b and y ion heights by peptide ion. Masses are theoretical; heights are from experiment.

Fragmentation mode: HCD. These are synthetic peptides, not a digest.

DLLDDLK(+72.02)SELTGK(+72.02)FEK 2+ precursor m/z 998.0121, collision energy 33
147.113; 0.443 "y1"
229.118; 1.000 "b2"
276.155; 0.180 "y2"
342.202; 0.302 "b3"
423.224; 0.334 "y3"
457.229; 0.153 "b4"
572.256; 0.238 "b5"
623.340; 0.133 "y4"
680.361; 0.403 "y5"
685.340; 0.134 "b6"
781.409; 0.395 "y6"
894.493; 0.265 "y7"
1023.536; 0.150 "y8"
1110.568; 0.723 "y9"
1310.684; 0.453 "y10"
1423.768; 0.174 "y11"
1538.795; 0.163 "y12"

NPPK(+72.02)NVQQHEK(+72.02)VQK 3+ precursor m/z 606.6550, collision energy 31
147.113; 0.317 "y1"
212.103; 0.187 "b2"
255.140; 0.019 "b4^2"
275.171; 0.148 "y2"
309.156; 0.033 "b3"
312.161; 0.008 "b5^2"
374.240; 0.081 "y3"
420.732; 0.130 "y6^2"
509.272; 0.060 "b4"
548.791; 0.033 "y8^2"
558.283; 0.014 "b9^2"
574.356; 0.123 "y4"
598.325; 0.216 "y9^2"
622.805; 0.005 "b10^2"
623.315; 0.018 "b5"
655.347; 0.193 "y10^2"
703.398; 0.100 "y5"
722.863; 0.033 "b11^2"
755.405; 0.219 "y11^2"
772.397; 0.014 "b12^2"
803.931; 1.000 "y12^2"
840.457; 0.111 "y6"
852.457; 0.055 "y13^2"
968.516; 0.051 "y7"
978.500; 0.027 "b8"
1096.575; 0.028 "y8"
1195.643; 0.020 "y9"
1309.686; 0.068 "y10"

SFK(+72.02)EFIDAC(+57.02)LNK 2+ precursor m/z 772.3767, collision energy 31
147.113; 0.998 "y1"
235.108; 0.245 "b2"
261.156; 1.000 "y2"
374.240; 0.205 "y3"
435.224; 0.872 "b3"
470.227; 0.272 "b7^2"
564.266; 0.125 "b4"
824.419; 0.057 "b6"
1170.514; 0.154 "b9"

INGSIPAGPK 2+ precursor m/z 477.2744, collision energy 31
147.113; 0.412 "y1"
228.134; 0.229 "b2"
244.166; 0.156 "y2"
301.187; 0.105 "y3"
372.188; 0.085 "b4"
420.732; 0.021 "y9^2"
469.277; 1.000 "y5"
582.361; 0.224 "y6"
653.362; 0.002 "b7"
669.393; 0.146 "y7"
710.383; 0.005 "b8"
726.414; 0.855 "y8"
840.457; 0.478 "y9"

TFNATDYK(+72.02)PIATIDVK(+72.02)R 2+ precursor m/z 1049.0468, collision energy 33
175.119; 0.126 "y1"
249.123; 0.068 "b2"
363.166; 0.073 "b3"
375.235; 0.043 "y2"
434.203; 0.061 "b4"
474.303; 0.118 "y3"
535.251; 0.021 "b5"
589.330; 0.059 "y4"
702.414; 0.050 "y5"
803.462; 0.100 "y6"
813.341; 0.032 "b7"
874.499; 0.084 "y7"
987.583; 0.027 "y8"
1013.457; 0.025 "b8"
1084.636; 1.000 "y9"
1284.752; 0.200 "y10"
1447.816; 0.143 "y11"
1562.842; 0.128 "y12"
1663.890; 0.084 "y13"
1734.927; 0.026 "y14"

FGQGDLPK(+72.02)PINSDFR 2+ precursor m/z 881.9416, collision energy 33
175.119; 0.063 "y1"
205.097; 0.035 "b2"
322.187; 0.294 "y2"
333.156; 0.037 "b3"
390.177; 0.029 "b4"
437.214; 0.023 "y3"
458.232; 0.013 "b8^2"
505.204; 0.072 "b5"
524.246; 0.021 "y4"
573.301; 0.063 "y9^2"
618.288; 0.030 "b6"
629.843; 0.017 "y10^2"
638.289; 0.074 "y5"
715.341; 0.015 "b7"
751.373; 0.014 "y6"
848.426; 0.616 "y7"
915.457; 0.024 "b8"
1048.542; 0.063 "y8"
1145.595; 1.000 "y9"
1258.679; 0.138 "y10"
1373.706; 0.057 "y11"
1430.727; 0.081 "y12"

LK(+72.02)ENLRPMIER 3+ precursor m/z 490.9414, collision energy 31
175.119; 0.218 "y1"
222.129; 0.010 "b3^2"
274.647; 0.004 "y4^2"
304.162; 0.028 "y2"
314.207; 0.130 "b2"
323.173; 0.057 "y5^2"
401.224; 0.044 "y6^2"
413.743; 0.035 "b6^2"
417.246; 0.025 "y3"
443.250; 0.027 "b3"
457.766; 0.019 "y7^2"
514.787; 0.187 "y8^2"
527.789; 0.006 "b8^2"
548.286; 0.003 "y4"
557.293; 0.038 "b4"
579.308; 1.000 "y9^2"
645.339; 0.131 "y5"
648.853; 0.002 "b10^2"
679.366; 0.744 "y10^2"
826.478; 0.019 "b6"

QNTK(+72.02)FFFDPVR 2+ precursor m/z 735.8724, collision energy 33
175.119; 0.192 "y1"
243.109; 0.104 "b2"
274.187; 0.011 "y2"
344.156; 0.078 "b3"
346.174; 0.021 "b5^2"
371.240; 1.000 "y3"
486.267; 0.080 "y4"
544.273; 0.010 "b4"
564.298; 0.008 "y8^2"
633.336; 0.169 "y5"
691.341; 0.007 "b5"
780.404; 0.391 "y6"
927.472; 0.615 "y7"
1127.588; 0.161 "y8"
1228.636; 0.194 "y9"
1342.679; 0.040 "y10"

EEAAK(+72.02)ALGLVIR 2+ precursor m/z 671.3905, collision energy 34
175.119; 0.201 "y1"
259.092; 0.142 "b2"
288.203; 0.082 "y2"
330.130; 0.117 "b3"
387.271; 0.091 "y3"
401.167; 0.036 "b4"
471.311; 0.031 "y8^2"
500.355; 0.053 "y4"
557.377; 0.476 "y5"
601.283; 0.025 "b5"
670.461; 0.506 "y6"
672.320; 0.008 "b6"
741.498; 1.000 "y7"
941.614; 0.443 "y8"
1012.651; 0.314 "y9"
1083.688; 0.224 "y10"
1212.731; 0.007 "y11"

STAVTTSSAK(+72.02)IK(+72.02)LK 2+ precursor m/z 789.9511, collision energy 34
147.113; 0.185 "y1"
189.087; 0.124 "b2"
260.124; 0.710 "b3"
260.197; 0.148 "y2"
359.193; 0.262 "b4"
460.240; 0.075 "b5"
460.313; 0.565 "y3"
561.288; 0.040 "b6"
573.397; 0.267 "y4"
648.320; 0.079 "b7"
660.356; 0.029 "b12^2"
773.513; 0.243 "y5"
844.550; 0.198 "y6"
931.582; 0.343 "y7"
1018.614; 0.568 "y8"
1119.662; 0.554 "y9"
1220.710; 1.000 "y10"
1319.778; 0.126 "y11"
1390.815; 0.058 "y12"

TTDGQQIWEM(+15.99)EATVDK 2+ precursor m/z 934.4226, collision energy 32
147.113; 0.409 "y1"
203.103; 0.272 "b2"
262.140; 0.495 "y2"
318.130; 0.165 "b3"
361.208; 0.233 "y3"
375.151; 0.078 "b4"
462.256; 0.475 "y4"
503.210; 0.324 "b5"
533.293; 0.270 "y5"
562.750; 0.026 "y9^2"
631.268; 0.341 "b6"
662.336; 0.232 "y6"
744.352; 0.226 "b7"
809.371; 0.391 "y7"
833.375; 0.022 "y14^2"
930.432; 0.025 "b8"
938.414; 0.291 "y8"
1059.474; 0.039 "b9"
1124.493; 1.000 "y9"
1237.577; 0.411 "y10"
1365.635; 0.240 "y11"
1493.694; 0.025 "y12"

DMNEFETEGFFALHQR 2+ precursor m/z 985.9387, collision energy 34
175.119; 0.309 "y1"
247.075; 0.373 "b2"
303.178; 0.292 "y2"
361.118; 0.328 "b3"
440.236; 0.438 "y3"
490.160; 0.402 "b4"
553.320; 0.206 "y4"
603.307; 0.050 "y10^2"
624.358; 0.272 "y5"
637.229; 0.042 "b5"
771.426; 0.392 "y6"
918.494; 0.203 "y7"
975.516; 0.794 "y8"
1104.558; 0.475 "y9"
1205.606; 1.000 "y10"
1334.649; 0.643 "y11"
1481.717; 0.410 "y12"
1610.760; 0.071 "y13"

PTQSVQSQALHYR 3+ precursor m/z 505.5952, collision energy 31
175.119; 0.494 "y1"
199.108; 0.567 "b2"
238.124; 0.283 "y3^2"
294.666; 0.086 "y4^2"
327.166; 0.316 "b3"
330.185; 0.138 "y5^2"
338.182; 0.433 "y2"
394.214; 0.025 "y6^2"
414.198; 0.262 "b4"
437.730; 0.186 "y7^2"
475.241; 0.857 "y3"
501.759; 0.185 "y8^2"
513.267; 0.259 "b5"
551.294; 0.093 "y9^2"
588.325; 0.563 "y4"
594.810; 0.380 "y10^2"
641.325; 0.305 "b6"
658.839; 0.205 "y11^2"
659.362; 1.000 "y5"
670.833; 0.005 "b12^2"
709.363; 0.302 "y12^2"
787.421; 0.335 "y6"
874.453; 0.750 "y7"
927.453; 0.059 "b9"
1002.512; 0.589 "y8"
1101.580; 0.089 "y9"
1188.612; 0.203 "y10"